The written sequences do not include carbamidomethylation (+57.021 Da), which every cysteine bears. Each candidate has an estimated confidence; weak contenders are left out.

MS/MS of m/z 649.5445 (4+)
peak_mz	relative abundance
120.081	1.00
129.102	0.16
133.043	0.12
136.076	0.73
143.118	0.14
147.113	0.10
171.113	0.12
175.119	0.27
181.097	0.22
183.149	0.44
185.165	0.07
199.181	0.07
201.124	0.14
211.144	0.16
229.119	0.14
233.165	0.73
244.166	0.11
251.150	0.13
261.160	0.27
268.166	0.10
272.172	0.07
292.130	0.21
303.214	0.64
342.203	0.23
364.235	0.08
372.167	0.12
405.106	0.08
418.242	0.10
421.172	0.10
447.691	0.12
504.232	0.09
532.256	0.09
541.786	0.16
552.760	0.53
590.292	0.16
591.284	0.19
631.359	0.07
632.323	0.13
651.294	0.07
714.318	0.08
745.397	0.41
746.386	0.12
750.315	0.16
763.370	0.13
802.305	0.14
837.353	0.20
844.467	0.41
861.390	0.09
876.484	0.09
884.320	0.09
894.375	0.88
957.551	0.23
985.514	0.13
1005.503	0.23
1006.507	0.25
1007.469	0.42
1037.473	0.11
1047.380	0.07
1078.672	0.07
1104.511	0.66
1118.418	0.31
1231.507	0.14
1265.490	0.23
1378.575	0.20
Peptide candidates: {"IFAYHLNDCEDLPLGSCGDDKR": "very high, 99%"}
Mods: only the fixed ones | Mass error: -1.6 ppm | Matched intensity: 63% | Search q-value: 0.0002 | Residues whose order the peaks leave open: I1-F2, A3-H5, N7-D11, G18-D19
Peak annotations: 175.119: y1; 303.214: y2; 418.242: y3; 590.292: y5; 750.315: y6; 837.353: y7; 894.375: y8; 447.691: y8²⁺; 504.232: y9²⁺; 1104.511: y10; 552.760: y10²⁺; 261.160: b2; 632.323: b5; 745.397: b6; 1378.575: b11; 233.165: a2; 143.118: LG-CO internal; 171.113: LG internal; 183.149: LP-CO internal; 201.124: DL-CO internal; 211.144: LP internal; 229.119: DL internal; 251.150: HL internal; 268.166: PLG internal; 372.167: AYH internal; 405.106: DCE internal; 120.081: Imm-F; 133.043: Imm-C(cam); 136.076: Imm-Y

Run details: The digesting enzyme was trypsin. Instrument: Q Exactive HF (fragmentation by HCD).